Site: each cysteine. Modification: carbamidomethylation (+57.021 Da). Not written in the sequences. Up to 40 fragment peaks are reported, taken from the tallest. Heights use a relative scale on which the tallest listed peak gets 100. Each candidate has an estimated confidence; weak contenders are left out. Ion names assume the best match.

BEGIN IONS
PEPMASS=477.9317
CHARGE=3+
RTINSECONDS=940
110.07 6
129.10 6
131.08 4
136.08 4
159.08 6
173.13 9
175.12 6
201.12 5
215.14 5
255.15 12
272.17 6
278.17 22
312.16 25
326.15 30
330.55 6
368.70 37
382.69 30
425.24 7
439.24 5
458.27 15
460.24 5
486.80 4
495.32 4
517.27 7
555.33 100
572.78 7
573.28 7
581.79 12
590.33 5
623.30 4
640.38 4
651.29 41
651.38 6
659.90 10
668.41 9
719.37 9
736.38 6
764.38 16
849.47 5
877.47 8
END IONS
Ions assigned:
ion	m/z
y5	555.33
b7++	382.69
b6++	326.15
y5++	278.17
b7	764.38
y4	458.27
y2-NH3	255.15
y6	668.41
b8	877.47
a7	736.38
y2	272.17
y6-NH3	651.38
H immonium	110.07
y1	175.12
b8++	439.24
a8	849.47
Rank 1: ANDRGHLLPSVPR (0.99)
Mods: none; Elemental formula: C61H102N22O18; Share of listed intensity explained: 55%; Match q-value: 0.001; Taxon: Homo sapiens; Measured neutral mass: 1430.773 Da; Specificity: one end was not made by the enzyme; Residues the ladder does not order: A1-H6, S10-V11

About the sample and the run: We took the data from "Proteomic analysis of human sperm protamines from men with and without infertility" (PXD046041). The sample was prepared from Homo sapiens. The sample: material: sperm; extract: acid-extracted protamines, gel bands of protamine 1 and 2. Proteolysis was carried out with trypsin. The data come from Orbitrap Fusion Lumos.